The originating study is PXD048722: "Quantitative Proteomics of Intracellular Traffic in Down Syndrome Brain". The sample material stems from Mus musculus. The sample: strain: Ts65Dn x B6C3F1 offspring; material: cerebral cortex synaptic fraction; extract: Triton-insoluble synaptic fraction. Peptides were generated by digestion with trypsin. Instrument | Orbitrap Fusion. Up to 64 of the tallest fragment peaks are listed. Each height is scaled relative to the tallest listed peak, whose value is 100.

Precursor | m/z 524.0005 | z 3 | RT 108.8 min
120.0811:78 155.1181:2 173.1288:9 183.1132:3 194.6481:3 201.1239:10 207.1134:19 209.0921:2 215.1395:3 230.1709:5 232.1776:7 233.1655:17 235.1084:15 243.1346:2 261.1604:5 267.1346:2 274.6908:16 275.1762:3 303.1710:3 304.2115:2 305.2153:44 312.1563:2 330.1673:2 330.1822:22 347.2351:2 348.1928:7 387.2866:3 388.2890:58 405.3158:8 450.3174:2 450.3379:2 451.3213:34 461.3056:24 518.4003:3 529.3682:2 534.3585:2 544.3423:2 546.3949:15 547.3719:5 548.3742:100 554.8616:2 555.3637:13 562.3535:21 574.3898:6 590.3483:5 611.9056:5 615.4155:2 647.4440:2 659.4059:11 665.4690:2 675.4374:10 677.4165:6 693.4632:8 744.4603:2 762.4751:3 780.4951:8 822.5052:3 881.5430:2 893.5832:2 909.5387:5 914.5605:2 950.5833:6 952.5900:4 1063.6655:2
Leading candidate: LSFLK[+304.2071]EPK[+304.2071] - almost certain
Calculated mass: 1568.9787 Da
Mass error: +0.6 ppm
Organism: Mus musculus
Measured neutral mass: 1568.980 Da
Order not shown by the fragments: L1-S2
What each peak is:
  451.3213 y1
  548.3742 y2
  274.6908 y2 2+
  677.4165 y3
  555.3637 y4 2+
  611.9056 y5 2+
  201.1239 b2
  348.1928 b3
  893.5832 b5
  659.4059 y3-H2O
  183.1132 b2-H2O
  330.1822 b3-H2O
  173.1288 a2
  207.1134 int SF-CO
  233.1655 int FL-CO
  235.1084 int SF
  261.1604 int FL
  518.4003 int LK[+304.2071]-CO
  534.3585 int K[+304.2071]E-CO
  544.3423 int K[+304.2071]E-H2O
  546.3949 int LK[+304.2071]
  562.3535 int K[+304.2071]E
  675.4374 int LK[+304.2071]E
  693.4632 int FLK[+304.2071]
  780.4951 int SFLK[+304.2071]
  822.5052 int FLK[+304.2071]E
  120.0811 immonium F
  305.2153 whole tag